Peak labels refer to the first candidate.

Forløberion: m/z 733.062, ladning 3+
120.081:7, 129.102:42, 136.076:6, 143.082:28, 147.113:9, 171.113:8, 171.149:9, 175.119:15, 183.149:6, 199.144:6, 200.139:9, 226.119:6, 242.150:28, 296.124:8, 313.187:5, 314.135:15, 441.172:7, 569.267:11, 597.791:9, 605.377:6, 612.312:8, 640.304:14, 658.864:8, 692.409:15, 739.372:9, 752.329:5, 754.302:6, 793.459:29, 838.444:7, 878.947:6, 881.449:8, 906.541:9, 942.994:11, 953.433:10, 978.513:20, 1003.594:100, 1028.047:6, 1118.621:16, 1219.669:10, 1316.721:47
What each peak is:
120.081,imm(F)
143.082,b1
171.113,internal VA
175.119,y1
200.139,internal AK
242.150,b2
296.124,internal PTD-H2O
313.187,b3
314.135,internal PTD
441.172,internal DTSH
597.791,b11++
605.377,y5
658.864,y12++
692.409,y6
793.459,y7
878.947,y16++
881.449,b8
906.541,y8
942.994,y17++
1003.594,y9
1028.047,y19++
1118.621,y10
1219.669,y11
1316.721,y12
Call: (carb)-VVAKDTSHPTDPLTSFLGLR
Estimated confidence: 99%
Modifications: carbamylation on the N-terminus; Formula: C97H157N27O31; Monoisotopic mass: 2196.1539 Da; From protein: Protein THEMIS2 (THEMIS2, Q5TEJ8); Order not fixed by the main ion series: D5-H8, F16-L19

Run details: The sample material stems from Homo sapiens. Conditions of this sample: clinical group: histologically normal; time: adult; material: natural killer cells; extract: basic reversed-phase peptide fractionation; method: basic reversed-phase fractionation, LTQ Orbitrap Elite; fraction: 07. Cleaved with trypsin. Fragmentation: HCD.